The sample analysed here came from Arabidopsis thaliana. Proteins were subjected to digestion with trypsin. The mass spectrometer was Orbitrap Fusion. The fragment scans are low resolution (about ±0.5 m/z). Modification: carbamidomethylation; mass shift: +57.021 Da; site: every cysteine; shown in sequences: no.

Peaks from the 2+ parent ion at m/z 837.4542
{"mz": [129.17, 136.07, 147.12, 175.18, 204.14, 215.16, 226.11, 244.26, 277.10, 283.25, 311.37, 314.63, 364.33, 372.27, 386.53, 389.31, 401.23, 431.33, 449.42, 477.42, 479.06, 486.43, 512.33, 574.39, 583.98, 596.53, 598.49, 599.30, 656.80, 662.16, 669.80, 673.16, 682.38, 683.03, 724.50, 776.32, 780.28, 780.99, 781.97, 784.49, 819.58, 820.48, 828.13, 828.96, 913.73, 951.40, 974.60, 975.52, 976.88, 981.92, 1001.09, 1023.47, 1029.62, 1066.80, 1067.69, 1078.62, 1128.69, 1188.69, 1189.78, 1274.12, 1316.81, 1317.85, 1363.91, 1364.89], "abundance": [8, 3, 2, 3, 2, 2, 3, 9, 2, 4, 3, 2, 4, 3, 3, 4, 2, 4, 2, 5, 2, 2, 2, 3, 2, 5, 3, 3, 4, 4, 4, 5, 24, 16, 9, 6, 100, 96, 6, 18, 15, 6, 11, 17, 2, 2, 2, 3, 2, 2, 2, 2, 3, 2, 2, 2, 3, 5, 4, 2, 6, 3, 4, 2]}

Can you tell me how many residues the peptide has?
The peptide has 14 residues.

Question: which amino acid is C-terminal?
Arginine [R].

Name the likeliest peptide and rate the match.
FYPAEDVKKPLPNR
ID confidence: 99%

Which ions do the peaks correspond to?
136.07 [imm Y] | 175.18 [y(1)] | 283.25 [a(2)] | 479.06 [b(4)] | 596.53 [y(5)] | 598.49 [y(10)²⁺] | 682.38 [y(12)²⁺] | 724.50 [y(6)] | 828.13 [p-H2O²⁺] | 1066.80 [y(9)] | 1078.62 [b(9)] | 1363.91 [y(12)] | 1364.89 [y(12) 13C]

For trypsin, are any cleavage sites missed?
1 missed, following K8.